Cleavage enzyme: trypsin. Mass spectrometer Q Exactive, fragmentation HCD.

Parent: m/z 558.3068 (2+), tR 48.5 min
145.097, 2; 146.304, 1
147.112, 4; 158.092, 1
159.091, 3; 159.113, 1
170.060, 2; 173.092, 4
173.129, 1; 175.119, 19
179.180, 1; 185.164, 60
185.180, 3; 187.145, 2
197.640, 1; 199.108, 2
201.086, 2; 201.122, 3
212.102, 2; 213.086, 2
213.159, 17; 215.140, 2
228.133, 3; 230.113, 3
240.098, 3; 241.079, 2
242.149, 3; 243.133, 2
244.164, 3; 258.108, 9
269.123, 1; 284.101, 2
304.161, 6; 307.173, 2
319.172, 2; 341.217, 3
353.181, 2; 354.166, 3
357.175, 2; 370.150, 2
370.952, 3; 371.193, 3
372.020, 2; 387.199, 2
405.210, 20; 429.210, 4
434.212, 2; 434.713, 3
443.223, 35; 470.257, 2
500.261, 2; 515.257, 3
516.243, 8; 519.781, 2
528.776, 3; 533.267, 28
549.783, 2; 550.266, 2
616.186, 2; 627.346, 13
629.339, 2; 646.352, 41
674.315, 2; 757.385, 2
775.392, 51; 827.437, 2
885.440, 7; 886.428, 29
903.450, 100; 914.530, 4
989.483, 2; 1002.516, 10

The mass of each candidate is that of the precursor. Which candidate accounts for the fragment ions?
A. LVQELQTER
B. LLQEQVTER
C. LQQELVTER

The peptide is LVQELQTER (A).

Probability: 99%
Fragment assignments:
| m/z | ion |
|---|---|
| 903.450 | y_7 |
| 185.164 | a_2 |
| 775.392 | y_6 |
| 646.352 | y_5 |
| 443.223 | y_7-H2O^2+ |
| 886.428 | y_7-NH3 |
| 533.267 | y_4 |
| 405.210 | y_3 |
| 175.119 | y_1 |
| 213.159 | b_2 |
| 1002.516 | y_8 |
| 258.108 | int(QE) |
| 516.243 | y_4-NH3 |
| 885.440 | y_7-H2O |
| 304.161 | y_2 |
| 228.133 | int(VQ) |
| 341.217 | b_3 |
| 230.113 | int(QT) |
| 515.257 | y_4-H2O |
| 371.193 | int(QEL) |
| 240.098 | int(QE-H2O) |
| 242.149 | int(LQ) |
| 470.257 | b_4 |
| 212.102 | int(QT-H2O) |
| 757.385 | y_6-H2O |
| 387.199 | y_3-H2O |
| 215.140 | int(EL-CO) |
| 353.181 | int(QEL-H2O) |
| 357.175 | int(VQE) |
| 243.133 | int(EL) |
| 158.092 | y_1-NH3 |